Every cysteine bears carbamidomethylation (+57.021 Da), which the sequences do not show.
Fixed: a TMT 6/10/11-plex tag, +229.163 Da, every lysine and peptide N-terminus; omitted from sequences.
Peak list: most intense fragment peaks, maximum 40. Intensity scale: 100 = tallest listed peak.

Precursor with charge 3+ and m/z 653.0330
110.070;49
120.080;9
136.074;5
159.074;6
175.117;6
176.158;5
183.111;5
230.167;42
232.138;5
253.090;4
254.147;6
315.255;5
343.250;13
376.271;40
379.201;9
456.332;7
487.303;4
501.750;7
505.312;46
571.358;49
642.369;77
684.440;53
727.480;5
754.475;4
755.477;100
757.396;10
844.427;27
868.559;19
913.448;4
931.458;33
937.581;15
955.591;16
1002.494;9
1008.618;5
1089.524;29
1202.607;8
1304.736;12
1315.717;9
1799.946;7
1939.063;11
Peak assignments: [(376.271, "y1"), (505.312, "y2"), (642.369, "y3"), (757.396, "y4"), (379.201, "y4^2+"), (844.427, "y5"), (931.458, "y6"), (1002.494, "y7"), (501.750, "y7^2+"), (1089.524, "y8"), (1202.607, "y9"), (343.250, "b1"), (456.332, "b2"), (571.358, "b3"), (684.440, "b4"), (755.477, "b5"), (868.559, "b6"), (955.591, "b7"), (1315.717, "b11"), (487.303, "y2-H2O"), (913.448, "y6-H2O"), (937.581, "b7-H2O"), (1008.618, "b8-H2O"), (315.255, "a1"), (727.480, "a5"), (159.074, "int SA"), (253.090, "int DH"), (110.070, "Imm-H"), (230.167, "tag ion")]
Interpretation: LLDLAISASSDHEK
Estimated confidence: 99%
Alternatives: none in contention
PTMs: only the fixed ones
Cleavages seen: 13 of 13
Protein: HEAT repeat-containing protein 6 (NEMVEDRAFT_v1g104656, A7S4Q3)
Location: 502-515
Neutral mass: 1956.077 Da

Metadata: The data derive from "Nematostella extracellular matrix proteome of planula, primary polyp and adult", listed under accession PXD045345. The sample comes from Nematostella vectensis. The sample: material: decellularized mesoglea (extracellular matrix). Peptides were produced with trypsin as the protease. The instrument was Q Exactive.